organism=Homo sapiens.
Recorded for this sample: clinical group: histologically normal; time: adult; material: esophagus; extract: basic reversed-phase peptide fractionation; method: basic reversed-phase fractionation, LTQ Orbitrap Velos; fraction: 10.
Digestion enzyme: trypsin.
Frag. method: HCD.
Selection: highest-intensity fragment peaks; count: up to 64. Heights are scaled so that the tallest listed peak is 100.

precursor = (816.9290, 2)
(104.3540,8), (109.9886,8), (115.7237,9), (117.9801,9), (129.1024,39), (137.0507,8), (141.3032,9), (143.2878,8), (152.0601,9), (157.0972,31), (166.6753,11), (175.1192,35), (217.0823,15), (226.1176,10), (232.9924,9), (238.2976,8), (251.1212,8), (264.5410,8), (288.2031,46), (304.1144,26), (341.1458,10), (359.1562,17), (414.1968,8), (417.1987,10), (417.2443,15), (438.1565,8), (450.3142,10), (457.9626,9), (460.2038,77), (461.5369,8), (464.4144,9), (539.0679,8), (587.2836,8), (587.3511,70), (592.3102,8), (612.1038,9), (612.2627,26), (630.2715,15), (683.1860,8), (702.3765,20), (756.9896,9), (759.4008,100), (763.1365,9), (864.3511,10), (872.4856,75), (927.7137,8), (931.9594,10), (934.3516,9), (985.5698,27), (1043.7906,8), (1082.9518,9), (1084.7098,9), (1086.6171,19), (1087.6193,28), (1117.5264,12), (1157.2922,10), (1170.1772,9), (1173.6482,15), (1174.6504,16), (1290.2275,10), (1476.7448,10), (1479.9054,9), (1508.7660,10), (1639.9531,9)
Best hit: (+43.01)-LSDTSTLIGDAVELR (prob. 0.99)
PTMs: carbamylation on the N-terminus | Monoisotopic mass: 1631.8366 Da | Source protein: Titin (TTN, Q8WZ42) | Position in protein: 7484-7498 | Organism: Homo sapiens
Ion assignments: 175.1192 (y1) | 288.2031 (y2) | 417.2443 (y3) | 587.3511 (y5) | 702.3765 (y6) | 759.4008 (y7) | 872.4856 (y8) | 985.5698 (y9) | 1086.6171 (y10) | 1173.6482 (y11) | 1476.7448 (y14) | 157.0972 (b1) | 359.1562 (b3) | 460.2038 (b4) | 226.1176 (b2-H2O) | 341.1458 (b3-H2O) | 630.2715 (b6-H2O) | 129.1024 (a1) | 217.0823 (int. DT) | 304.1144 (int. SDT) | 1174.6504 (y11 isotope)